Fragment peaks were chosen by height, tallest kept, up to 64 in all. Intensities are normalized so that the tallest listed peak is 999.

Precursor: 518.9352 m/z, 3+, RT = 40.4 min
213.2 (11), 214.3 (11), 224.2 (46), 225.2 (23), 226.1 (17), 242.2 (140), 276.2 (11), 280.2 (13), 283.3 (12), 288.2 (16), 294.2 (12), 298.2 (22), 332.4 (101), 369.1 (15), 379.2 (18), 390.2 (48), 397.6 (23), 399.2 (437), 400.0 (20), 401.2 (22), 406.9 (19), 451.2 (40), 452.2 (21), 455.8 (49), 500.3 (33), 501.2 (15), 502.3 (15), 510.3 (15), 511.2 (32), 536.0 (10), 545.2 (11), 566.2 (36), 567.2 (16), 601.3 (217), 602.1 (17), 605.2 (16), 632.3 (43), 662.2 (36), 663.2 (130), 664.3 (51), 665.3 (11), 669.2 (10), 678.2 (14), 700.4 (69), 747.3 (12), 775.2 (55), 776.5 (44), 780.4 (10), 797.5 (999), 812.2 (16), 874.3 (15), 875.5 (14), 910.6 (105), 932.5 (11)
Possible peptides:
  EAADVHGLVPDYLR, 90%
Modified residues: none; Chemical formula: C69H107N19O22; Error: -0.0 ppm; Matched intensity: 14%; Cleavages seen: 3 of 13; Stretches of unproven order: E1-V9, Y12-R14
Peak labels: y5++ at 332.4, y3 at 451.2, y4 at 566.2, y4 M+1 at 567.2, b7-H2O at 662.2, y5 at 663.2, y5 M+1 at 664.3, b8-H2O at 775.2

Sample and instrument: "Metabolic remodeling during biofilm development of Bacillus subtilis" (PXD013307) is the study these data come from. Sample organism: Bacillus subtilis subsp. subtilis NCIB 3610 = ATCC 6051 = DSM 10. Conditions of this sample: strain: NCIB 3610; material: pellicle biofilm cells; time: 28 h. Protein digestion was performed with trypsin. Fragmentation mode: HCD. Fragment m/z values are accurate only to about 0.5.